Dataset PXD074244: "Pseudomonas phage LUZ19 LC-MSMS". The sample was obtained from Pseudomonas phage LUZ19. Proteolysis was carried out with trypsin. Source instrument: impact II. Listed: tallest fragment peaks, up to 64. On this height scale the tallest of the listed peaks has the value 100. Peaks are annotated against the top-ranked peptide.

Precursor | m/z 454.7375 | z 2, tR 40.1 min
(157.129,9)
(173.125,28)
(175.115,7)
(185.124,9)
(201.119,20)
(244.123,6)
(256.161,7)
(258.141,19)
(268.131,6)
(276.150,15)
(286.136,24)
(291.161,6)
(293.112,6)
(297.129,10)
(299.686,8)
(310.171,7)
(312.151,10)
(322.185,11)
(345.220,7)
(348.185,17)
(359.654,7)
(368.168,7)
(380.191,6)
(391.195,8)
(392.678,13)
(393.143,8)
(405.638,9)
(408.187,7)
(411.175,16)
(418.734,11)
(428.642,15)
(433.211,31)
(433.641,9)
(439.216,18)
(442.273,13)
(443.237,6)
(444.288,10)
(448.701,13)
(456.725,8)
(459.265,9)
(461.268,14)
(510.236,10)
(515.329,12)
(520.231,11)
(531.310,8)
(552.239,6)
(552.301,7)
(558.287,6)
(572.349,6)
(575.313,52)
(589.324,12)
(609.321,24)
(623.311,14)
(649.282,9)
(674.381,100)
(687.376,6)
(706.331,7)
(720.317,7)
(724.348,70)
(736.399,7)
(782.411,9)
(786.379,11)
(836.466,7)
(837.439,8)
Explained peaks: 439.216 y3 | 552.301 y4 | 609.321 y5 | 724.348 y6 | 837.439 y7 | 258.141 y2-H2O | 706.331 y6-H2O
Interpretation: ALN[Deamidated]GLYEK - secure, 99%
Modifications: deamidation on N3 | Precursor error: -5.1 ppm | Share of listed intensity explained: 18% | Species: Pseudomonas phage | Measured neutral mass: 907.460 Da | Residues whose order the peaks leave open: Y6-K8